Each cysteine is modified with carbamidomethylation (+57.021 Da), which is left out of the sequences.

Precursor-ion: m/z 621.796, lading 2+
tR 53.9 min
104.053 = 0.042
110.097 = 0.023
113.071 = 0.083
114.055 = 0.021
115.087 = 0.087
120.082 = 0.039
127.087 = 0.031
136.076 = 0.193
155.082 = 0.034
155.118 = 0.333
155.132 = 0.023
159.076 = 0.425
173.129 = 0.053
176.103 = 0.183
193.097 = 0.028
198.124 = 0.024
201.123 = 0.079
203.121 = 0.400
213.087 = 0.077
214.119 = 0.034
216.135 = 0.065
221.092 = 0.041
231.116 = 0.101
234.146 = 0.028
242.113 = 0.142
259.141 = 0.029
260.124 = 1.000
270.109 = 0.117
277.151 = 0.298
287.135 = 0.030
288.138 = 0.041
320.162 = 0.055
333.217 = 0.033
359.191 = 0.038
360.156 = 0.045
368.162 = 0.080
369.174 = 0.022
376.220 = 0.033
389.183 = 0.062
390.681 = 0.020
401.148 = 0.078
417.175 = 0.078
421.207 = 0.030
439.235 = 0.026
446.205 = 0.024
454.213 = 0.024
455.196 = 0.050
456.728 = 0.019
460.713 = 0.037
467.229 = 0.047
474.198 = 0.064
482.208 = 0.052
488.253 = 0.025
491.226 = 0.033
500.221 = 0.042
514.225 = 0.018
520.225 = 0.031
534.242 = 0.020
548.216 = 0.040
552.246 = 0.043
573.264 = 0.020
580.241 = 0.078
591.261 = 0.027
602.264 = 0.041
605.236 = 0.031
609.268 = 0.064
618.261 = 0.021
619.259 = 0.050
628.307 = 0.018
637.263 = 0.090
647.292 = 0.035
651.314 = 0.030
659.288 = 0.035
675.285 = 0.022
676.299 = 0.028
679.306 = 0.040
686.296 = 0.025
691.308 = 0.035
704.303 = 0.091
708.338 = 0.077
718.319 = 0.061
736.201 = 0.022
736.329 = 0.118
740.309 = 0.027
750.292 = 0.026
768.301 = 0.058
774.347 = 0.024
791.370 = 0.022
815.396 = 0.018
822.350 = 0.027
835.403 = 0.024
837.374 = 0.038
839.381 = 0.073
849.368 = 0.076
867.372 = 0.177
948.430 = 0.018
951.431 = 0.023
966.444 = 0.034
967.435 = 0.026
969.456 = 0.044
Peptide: VMGPDFGYVTR(cit)
Reliability: 0.90
Modified residues: citrullination on R11; Taxon: Homo sapiens; Observed mass: 1241.577 Da; Order not fixed by the main ion series: V1-M2, P4-D5
Fragment ions: y1 176.103, y2 277.151, y3 376.220, b2 231.116, b3 288.138, b5 500.221, b6 647.292, b7 704.303, b8 867.372, b9 966.444, y1-17 159.076, y2-18 259.141, y2-17 260.124, y3-17 359.191, b5-18 482.208, b7-18 686.296, b8-18 849.368, b9-18 948.430, a2 203.121, a8 839.381, int(GP-28) 127.087, int(GP) 155.082, int(VT-28) 173.129, int(GY-28) 193.097, int(VT) 201.123, int(PD) 213.087, int(GY) 221.092, int(GPD) 270.109, int(GYV) 320.162, int(PDF) 360.156, int(FGY) 368.162, int(MGPD) 401.148, int(GPDF) 417.175, int(GYVT) 421.207, int(FGYV) 467.229, int(PDFGY) 580.241, int(PDFGYV) 679.306, imm(M) 104.053, imm(F) 120.082, imm(Y) 136.076

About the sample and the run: Proteolysis: trypsin. The instrument was Q Exactive, and the fragmentation method was HCD.